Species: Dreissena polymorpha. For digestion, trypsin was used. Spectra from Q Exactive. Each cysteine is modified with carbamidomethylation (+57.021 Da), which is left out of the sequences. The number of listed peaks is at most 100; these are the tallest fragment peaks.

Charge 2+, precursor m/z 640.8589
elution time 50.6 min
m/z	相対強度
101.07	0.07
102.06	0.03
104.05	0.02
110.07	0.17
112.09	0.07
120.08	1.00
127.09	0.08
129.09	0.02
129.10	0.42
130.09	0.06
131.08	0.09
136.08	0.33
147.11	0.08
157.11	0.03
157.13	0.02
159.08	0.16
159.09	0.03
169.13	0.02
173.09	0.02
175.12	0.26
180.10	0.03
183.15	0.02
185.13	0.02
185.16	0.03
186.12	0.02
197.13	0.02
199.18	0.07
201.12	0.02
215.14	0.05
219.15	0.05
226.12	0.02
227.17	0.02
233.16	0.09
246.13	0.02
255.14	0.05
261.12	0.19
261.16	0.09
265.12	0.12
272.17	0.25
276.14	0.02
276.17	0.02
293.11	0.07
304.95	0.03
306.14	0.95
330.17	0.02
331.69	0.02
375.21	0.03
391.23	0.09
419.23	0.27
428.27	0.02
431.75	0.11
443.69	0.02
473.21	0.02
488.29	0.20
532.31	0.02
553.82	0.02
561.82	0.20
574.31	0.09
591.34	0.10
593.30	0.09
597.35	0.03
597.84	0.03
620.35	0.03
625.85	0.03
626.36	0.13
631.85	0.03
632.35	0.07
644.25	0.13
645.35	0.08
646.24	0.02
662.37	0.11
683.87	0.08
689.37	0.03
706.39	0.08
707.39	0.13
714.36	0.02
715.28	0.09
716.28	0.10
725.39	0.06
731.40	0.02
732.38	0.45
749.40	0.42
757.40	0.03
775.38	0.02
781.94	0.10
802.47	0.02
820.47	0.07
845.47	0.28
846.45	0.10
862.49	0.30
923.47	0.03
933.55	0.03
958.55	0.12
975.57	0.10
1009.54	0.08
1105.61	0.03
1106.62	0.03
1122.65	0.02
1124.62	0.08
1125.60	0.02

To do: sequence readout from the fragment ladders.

Charge 2+ and m/z 640.8589 put the neutral mass of the precursor at 1279.703 Da.

The y series is read from the C-terminus and starts from water plus a proton (19.018):
y1 175.12: +156.10 = R
y2 272.17: +97.05 = P
y3 428.27: +156.10 = R
y4 591.34: +163.07 = Y
y5 662.37: +71.03 = A
y6 749.40: +87.03 = S
y7 862.49: +113.09 = L/I
y8 975.57: +113.08 = L/I
End of the y ladder to MH+: 305.14 = residues left unassigned

b ions, from the N-terminus, starting at a proton (1.007):
b2 159.08: +158.07 = a gap consistent with A + S, or G + T
b3 306.14: +147.06 = F
b4 419.23: +113.09 = L/I
b5 532.31: +113.08 = L/I
b(n) 1009.54: +477.23 = residues left unassigned
Interval from the last b ion to the full peptide (MH+ less H2O): 253.16 = a gap consistent with P + R

So far the sequence reads {158.07}FLLSAYRPR, with masses in place of the unread parts. L is written for L/I.

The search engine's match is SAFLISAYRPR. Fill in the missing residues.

158.07: SA, 158.069 by calculation
The whole peptide comes to 1279.704 Da, against 1279.703 measured.

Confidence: very strong
Peak annotations: {"120.08": "immonium F", "306.14": "b3", "732.38": "y6-NH3", "749.40": "y6", "136.08": "immonium Y", "862.49": "y7", "845.47": "y7-NH3", "419.23": "b4", "175.12": "y1", "272.17": "y2", "561.82": "y9^2", "488.29": "y8^2", "159.08": "b2", "958.55": "y8-NH3", "431.75": "y7^2", "662.37": "y5", "591.34": "y4", "975.57": "y8", "131.08": "a2", "574.31": "y4-NH3", "391.23": "a4", "233.16": "int. FL-CO", "261.16": "int. FL", "1009.54": "b9", "645.35": "y5-NH3", "199.18": "int. LI-CO", "632.35": "precursor-NH3^2", "112.09": "immonium R-NH3", "255.14": "y2-NH3", "157.11": "y1-H2O", "1106.62": "y9-NH3 13C", "631.85": "precursor-H2O^2", "1105.61": "y9-NH3", "597.35": "y10^2", "375.21": "y6^2", "731.40": "y6-H2O", "532.31": "b5", "428.27": "y3", "201.12": "int. IS", "331.69": "y5^2", "227.17": "int. LI"}